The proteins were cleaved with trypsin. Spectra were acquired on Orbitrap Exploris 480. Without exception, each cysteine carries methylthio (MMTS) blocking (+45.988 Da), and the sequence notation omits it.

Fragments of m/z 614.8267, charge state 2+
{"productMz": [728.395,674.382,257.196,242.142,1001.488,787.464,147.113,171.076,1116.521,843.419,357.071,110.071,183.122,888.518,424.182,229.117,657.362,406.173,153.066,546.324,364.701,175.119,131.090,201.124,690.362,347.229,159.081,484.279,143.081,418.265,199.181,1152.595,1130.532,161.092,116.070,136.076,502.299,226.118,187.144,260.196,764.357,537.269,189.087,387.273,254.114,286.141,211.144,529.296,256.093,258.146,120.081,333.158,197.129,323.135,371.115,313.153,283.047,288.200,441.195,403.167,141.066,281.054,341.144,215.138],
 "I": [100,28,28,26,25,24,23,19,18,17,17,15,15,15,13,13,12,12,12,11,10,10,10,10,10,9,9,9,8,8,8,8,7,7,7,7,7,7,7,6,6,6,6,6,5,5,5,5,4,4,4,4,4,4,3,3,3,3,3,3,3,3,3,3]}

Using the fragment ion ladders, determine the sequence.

Precursor m/z 614.8267, charge 2+, neutral mass 1227.639 Da.

Reading the y ions from the C-terminus, with water plus a proton (19.018) as the start:
y1 147.113: +128.095 = K
y2 260.196: +113.083 = L/I
y3 347.229: +87.033 = S
y4 418.265: +71.036 = A
y5 546.324: +128.059 = Q
y6 674.382: +128.058 = Q
y7 787.464: +113.082 = L/I
y8 888.518: +101.054 = T
MH+ - last y ion: 340.13 = a gap, not read here

Start at 1.007 (a proton) and follow the b series from the N-terminus:
b 254.114: +253.107 = a gap, not read here
b 341.144: +87.030 = S

From these steps alone: [253.107]STLQQASLK. Leu and Ile weigh the same, so both are written L.

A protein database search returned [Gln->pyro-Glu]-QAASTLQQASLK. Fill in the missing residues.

[Gln->pyro-Glu]-QAA accounts for the 253.107 gap (calc. 253.106).
Calculated mass 1227.646 Da; observed 1227.639 Da.

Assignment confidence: 90%
Peak annotations: y6 674.38, y7 787.46, y1 147.11, y8 888.52, b5-H2O 424.18, y6-NH3 657.36, y5 546.32, y3 347.23, y4 418.27, a3 226.12, y2 260.20, b6-H2O 537.27, b3 254.11, y5-NH3 529.30, b4-H2O 323.14, b4 341.14